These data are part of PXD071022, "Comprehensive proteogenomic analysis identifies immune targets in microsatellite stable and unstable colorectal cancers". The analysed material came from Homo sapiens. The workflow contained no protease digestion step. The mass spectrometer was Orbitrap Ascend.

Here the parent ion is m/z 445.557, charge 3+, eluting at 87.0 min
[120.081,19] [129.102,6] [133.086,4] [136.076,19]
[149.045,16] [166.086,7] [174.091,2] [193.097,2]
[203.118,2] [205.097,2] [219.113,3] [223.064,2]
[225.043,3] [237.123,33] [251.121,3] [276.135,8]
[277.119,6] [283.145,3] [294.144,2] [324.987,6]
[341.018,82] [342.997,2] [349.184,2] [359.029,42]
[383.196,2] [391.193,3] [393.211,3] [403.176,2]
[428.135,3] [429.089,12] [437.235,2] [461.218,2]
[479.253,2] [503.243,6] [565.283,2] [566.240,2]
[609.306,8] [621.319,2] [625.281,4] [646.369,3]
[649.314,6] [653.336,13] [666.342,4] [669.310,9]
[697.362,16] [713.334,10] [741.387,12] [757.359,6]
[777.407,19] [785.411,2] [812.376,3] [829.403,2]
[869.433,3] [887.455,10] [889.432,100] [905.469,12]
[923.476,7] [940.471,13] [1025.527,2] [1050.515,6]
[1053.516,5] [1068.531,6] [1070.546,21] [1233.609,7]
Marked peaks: 166.09 [y1]; 294.14 [y2]; 1070.55 [y8]; 1233.61 [y9]; 276.14 [y2-H2O]; 277.12 [y2-NH3]; 1053.52 [y8-NH3]; 237.12 [a2]; 120.08 [Imm-F]; 136.08 [Imm-Y]
Plausible peptides:
#1 TYMDRVFKQF: 0.90
PTMs: none; Chemical formula: C62H91N15O16S; Monoisotopic mass: 1333.6489 Da; Share of listed intensity explained: 20%; Protein: Phospholipase ABHD3 (ABHD3, Q8WU67); Measured neutral mass: 1333.649 Da